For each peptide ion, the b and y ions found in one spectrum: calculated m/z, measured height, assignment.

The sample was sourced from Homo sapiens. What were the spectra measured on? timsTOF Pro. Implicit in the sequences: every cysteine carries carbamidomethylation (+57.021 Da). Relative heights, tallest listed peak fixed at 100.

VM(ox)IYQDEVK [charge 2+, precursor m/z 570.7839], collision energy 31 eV
360.195;100 "b3" / 490.251;63 "y4" / 618.309;55 "y5" / 781.373;76 "y6" / 894.457;70 "y7" / 994.455;7 "b8" / 1041.492;33 "y8"

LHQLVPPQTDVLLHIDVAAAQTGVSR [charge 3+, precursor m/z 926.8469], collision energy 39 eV
251.150;32 "b2" / 379.209;50 "b3" / 492.293;48 "b4" / 519.289;38 "y5" / 591.361;94 "b5" / 647.347;48 "y6" / 662.852;49 "y13++" / 775.936;38 "y15++" / 796.451;51 "b14++" / 860.458;34 "y9" /
933.508;25 "y18++" / 959.527;52 "y10" / 997.537;50 "y19++" / 1074.554;35 "y11" / 1094.590;100 "y21++" / 1144.124;40 "y22++" / 1187.638;32 "y12" / 1200.666;31 "y23++" / 1264.695;37 "y24++"

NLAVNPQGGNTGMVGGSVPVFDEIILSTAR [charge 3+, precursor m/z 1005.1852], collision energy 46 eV
299.171;56 "b3" / 347.204;44 "y3" / 398.240;42 "b4" / 434.236;6 "y4" / 512.283;100 "b5" / 547.320;60 "y5" / 660.404;46 "y6" / 680.877;68 "y12++" / 730.411;78 "y13++" / 737.394;55 "b7" /
773.488;67 "y7" / 794.416;46 "b8" / 902.531;31 "y8" / 965.480;33 "b10" / 1017.557;44 "y9" / 1066.528;30 "b11" / 1123.549;19 "b12" / 1164.626;30 "y10" / 1251.636;54 "y25++" / 1254.590;39 "b13" /
1263.694;33 "y11" / 1353.658;31 "b14" / 1360.747;46 "y12" / 1653.801;17 "b18"

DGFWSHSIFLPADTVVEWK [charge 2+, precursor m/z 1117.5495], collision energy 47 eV
462.235;66 "y3" / 561.303;100 "y4" / 593.235;83 "b5" / 817.326;82 "b7" / 930.410;61 "b8" / 1077.479;57 "b9"